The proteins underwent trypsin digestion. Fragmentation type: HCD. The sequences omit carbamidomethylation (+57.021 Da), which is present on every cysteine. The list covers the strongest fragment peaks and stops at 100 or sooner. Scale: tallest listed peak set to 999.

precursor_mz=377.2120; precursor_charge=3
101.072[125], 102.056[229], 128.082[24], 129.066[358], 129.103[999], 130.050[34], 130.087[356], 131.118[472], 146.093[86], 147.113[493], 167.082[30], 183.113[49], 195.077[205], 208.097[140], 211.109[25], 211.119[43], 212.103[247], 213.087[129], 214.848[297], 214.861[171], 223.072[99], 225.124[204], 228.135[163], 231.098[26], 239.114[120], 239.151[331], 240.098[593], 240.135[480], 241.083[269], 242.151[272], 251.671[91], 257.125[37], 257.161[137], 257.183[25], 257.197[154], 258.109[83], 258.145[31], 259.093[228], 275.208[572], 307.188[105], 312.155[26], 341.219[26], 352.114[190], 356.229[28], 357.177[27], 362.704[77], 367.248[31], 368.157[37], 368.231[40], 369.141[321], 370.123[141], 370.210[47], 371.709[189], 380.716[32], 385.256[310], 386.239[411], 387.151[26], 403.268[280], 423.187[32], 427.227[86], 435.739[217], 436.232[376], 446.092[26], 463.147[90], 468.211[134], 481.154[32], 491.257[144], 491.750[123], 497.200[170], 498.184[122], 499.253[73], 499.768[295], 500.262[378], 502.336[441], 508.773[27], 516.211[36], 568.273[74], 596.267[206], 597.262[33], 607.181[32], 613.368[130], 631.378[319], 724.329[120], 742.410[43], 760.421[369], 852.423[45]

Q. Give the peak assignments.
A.
147.113 → y1 +K
275.208 → y2 +K
403.268 → y3 +Q
502.336 → y4 +V
251.671 → y4^2+
631.378 → y5 +E
760.421 → y6 +E
380.716 → y6^2+
508.773 → y8^2+ +QQ
242.151 → b2 +LQ
370.210 → b3 +Q
499.253 → b4 +E
129.103 → y1-H2O
130.087 → y1-NH3
257.197 → y2-H2O
385.256 → y3-H2O
386.239 → y3-NH3
613.368 → y5-H2O
307.188 → y5-H2O^2+
742.410 → y6-H2O
371.709 → y6-H2O^2+
435.739 → y7-H2O^2+
436.232 → y7-NH3^2+
499.768 → y8-H2O^2+
500.262 → y8-NH3^2+
225.124 → b2-NH3
356.229 → int(VQK)
357.177 → int(EVQ)
369.141 → int(QEE-H2O)
387.151 → int(QEE)
101.072 → imm Q
102.056 → imm E

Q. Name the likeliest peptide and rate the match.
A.
- LQQEEVQKK - firm, 99%

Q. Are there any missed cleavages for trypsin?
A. 1 altogether: after K8.

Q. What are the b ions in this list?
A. b2, b3 and b4.

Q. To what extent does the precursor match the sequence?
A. Computed m/z 377.2119, giving +0.3 ppm error.

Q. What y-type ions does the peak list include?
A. y1, y2, y3, y4, y5, y6 and y8.